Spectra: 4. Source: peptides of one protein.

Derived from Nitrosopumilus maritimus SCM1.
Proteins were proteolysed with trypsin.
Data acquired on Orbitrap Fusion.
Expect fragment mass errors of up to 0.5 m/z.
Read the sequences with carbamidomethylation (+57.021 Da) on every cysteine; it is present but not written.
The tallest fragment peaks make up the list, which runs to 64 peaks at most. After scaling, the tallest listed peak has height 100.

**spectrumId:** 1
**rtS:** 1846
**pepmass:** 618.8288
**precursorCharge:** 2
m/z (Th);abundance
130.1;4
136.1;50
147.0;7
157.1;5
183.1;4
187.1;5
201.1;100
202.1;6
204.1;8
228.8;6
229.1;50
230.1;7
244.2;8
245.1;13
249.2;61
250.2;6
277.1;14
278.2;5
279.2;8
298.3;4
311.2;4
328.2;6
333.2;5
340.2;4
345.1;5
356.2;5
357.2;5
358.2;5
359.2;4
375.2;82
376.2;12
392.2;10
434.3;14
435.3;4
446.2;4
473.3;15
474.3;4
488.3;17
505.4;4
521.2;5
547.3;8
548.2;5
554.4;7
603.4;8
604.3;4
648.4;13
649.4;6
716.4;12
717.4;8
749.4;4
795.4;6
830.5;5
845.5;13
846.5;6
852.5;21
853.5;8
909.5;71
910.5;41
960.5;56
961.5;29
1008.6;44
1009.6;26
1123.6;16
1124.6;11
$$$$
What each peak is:
  130.1 y1-NH3
  147.0 y1
  187.1 y2-NH3
  201.1 a2
  204.1 y2
  229.1 b2
  311.2 b3-NH3
  328.2 b3
  333.2 y3
  357.2 a4
  434.3 y4
  435.3 y4 13C
  547.3 y5
  648.4 y6
  649.4 y6 13C
  795.4 y7
  852.5 y8
  853.5 y8 13C
  909.5 y9
  910.5 y9 13C
  1008.6 y10
  1009.6 y10 13C
Best hit: DIVGGFTITEGK 98%

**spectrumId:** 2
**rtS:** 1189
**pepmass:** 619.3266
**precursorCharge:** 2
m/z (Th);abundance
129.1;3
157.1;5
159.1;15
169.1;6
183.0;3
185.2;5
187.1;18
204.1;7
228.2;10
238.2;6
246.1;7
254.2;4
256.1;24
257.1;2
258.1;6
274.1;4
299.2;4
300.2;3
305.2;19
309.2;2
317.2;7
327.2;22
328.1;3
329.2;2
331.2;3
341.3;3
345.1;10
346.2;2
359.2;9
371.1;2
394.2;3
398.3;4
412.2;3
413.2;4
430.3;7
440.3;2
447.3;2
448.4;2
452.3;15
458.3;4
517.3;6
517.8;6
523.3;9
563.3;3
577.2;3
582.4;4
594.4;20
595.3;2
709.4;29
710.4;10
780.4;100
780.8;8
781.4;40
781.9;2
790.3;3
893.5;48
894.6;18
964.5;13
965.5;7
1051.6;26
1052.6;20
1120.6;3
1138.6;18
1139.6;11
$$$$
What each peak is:
  129.1 y1-H2O
  159.1 a2
  169.1 b2-H2O
  187.1 b2
  204.1 y2
  246.1 a3
  256.1 b3-H2O
  274.1 b3
  305.2 y3
  317.2 a4
  327.2 b4-H2O
  345.1 b4
  430.3 a5
  440.3 b5-H2O
  447.3 y9++
  452.3 y4
  458.3 b5
  523.3 y5
  594.4 y6
  595.3 y6 13C
  709.4 y7
  710.4 y7 13C
  780.4 y8
  893.5 y9
  894.6 y9 13C
  964.5 y10
  965.5 y10 13C
  1051.6 y11
  1052.6 y11 13C
  1120.6 y12-H2O
  1138.6 y12
  1139.6 y12 13C
Best hit: VSSAIADAAFTGK 99%

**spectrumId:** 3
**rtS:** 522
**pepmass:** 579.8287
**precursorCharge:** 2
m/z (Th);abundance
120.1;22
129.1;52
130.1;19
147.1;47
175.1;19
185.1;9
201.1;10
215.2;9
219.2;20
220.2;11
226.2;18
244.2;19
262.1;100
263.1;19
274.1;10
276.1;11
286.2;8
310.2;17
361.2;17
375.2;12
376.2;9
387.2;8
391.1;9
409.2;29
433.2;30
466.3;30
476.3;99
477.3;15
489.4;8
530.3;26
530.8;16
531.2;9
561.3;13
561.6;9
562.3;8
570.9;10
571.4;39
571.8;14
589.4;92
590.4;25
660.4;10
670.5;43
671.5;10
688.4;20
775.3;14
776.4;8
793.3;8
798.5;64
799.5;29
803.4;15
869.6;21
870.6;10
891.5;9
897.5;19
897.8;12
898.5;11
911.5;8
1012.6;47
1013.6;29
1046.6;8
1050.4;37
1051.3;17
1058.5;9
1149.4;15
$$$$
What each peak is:
  129.1 a1
  147.1 y1
  244.2 y2-H2O
  262.1 y2
  361.2 y3
  489.4 y4
  570.9 prec-H2O++
  670.5 b6
  671.5 b6 13C
  798.5 b7
  799.5 b7 13C
  869.6 a8
  897.5 b8
  1012.6 b9
  1013.6 b9 13C
Best hit: RIEATVQVDK 99%

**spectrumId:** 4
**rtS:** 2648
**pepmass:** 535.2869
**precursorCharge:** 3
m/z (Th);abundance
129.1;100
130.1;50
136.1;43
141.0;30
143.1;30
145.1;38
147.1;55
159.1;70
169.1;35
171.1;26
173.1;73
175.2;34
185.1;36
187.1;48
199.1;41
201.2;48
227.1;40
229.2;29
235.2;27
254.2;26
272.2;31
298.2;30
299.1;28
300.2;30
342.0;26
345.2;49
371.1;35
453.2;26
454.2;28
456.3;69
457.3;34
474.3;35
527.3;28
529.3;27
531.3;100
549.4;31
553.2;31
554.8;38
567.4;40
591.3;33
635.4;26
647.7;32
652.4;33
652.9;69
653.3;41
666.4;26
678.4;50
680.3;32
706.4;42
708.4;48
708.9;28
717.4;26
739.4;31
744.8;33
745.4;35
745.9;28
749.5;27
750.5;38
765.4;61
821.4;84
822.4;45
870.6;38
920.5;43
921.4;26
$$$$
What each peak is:
  129.1 y1-H2O
  143.1 a2
  147.1 y1
  171.1 b2
  254.2 b3-H2O
  272.2 b3
  529.3 prec-H2O+++
  591.3 y5
  706.4 y6
  717.4 y13++
  821.4 y7
  822.4 y7 13C
  920.5 y8
  921.4 y8 13C
Best hit: VATVITVVDDSEVEK 99%

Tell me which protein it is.
Nitrogen regulatory protein P-II (Nmar_1523, A9A4W5).

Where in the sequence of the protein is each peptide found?
RIEATVQVDK (5-14), DIVGGFTITEGK (24-35), VATVITVVDDSEVEK (61-75), VSSAIADAAFTGK (76-88).

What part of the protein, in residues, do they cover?
43% (50 of 115 residues).